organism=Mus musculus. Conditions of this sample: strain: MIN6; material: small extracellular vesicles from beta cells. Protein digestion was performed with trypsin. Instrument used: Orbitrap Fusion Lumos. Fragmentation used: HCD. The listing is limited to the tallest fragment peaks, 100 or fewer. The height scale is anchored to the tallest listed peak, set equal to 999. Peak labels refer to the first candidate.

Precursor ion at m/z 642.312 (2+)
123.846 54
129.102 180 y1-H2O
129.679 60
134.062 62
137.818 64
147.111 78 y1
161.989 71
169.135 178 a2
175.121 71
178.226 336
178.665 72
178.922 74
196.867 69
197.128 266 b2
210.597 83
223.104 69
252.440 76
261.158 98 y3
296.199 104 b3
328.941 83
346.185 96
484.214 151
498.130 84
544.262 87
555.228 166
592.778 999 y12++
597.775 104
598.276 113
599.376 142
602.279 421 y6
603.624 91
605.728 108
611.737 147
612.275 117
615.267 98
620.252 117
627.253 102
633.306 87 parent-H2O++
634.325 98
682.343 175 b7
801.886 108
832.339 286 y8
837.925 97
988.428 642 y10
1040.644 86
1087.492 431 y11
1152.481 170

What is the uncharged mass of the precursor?
Computed: 1282.609 Da. Method: (m/z − 1.00728) × 2.

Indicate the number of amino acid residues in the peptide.
13 residues.

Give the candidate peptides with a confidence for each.
* VPVGVDDPEDGGK (99%)